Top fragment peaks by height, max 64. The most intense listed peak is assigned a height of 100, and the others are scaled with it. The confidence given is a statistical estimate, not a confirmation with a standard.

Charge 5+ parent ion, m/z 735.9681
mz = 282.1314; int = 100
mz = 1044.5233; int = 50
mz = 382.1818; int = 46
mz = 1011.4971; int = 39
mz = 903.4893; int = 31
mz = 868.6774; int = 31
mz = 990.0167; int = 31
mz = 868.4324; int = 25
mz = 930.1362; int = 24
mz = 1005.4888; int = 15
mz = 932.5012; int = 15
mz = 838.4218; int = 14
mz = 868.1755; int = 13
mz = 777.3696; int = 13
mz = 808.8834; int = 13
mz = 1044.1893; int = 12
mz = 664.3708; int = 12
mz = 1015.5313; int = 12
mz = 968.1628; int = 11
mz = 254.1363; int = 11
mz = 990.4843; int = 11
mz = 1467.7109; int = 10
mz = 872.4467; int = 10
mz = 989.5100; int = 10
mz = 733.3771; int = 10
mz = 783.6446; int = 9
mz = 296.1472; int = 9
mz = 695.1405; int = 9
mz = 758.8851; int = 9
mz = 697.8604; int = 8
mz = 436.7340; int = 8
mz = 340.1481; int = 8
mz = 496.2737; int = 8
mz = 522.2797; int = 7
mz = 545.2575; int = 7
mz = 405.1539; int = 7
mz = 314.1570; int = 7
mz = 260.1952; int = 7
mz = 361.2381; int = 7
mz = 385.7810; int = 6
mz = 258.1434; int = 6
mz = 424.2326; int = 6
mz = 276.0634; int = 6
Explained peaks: 260.1952 is y2 +LK; 989.5100 is y17^2; 1044.1893 is y26^3; 990.0167 is y17^2 isotope; 1044.5233 is y26^3 isotope
ID: GMQDLVEDFKNKYEDEINKRTAAENEFVTLK via the M+1 peak
Certainty: 0.55

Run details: Sample from Homo sapiens. Sample conditions: material: urine; method: MStern blot, Q Exactive, 75 min gradient, DDA. Digest: trypsin. Fragmentation was done with HCD.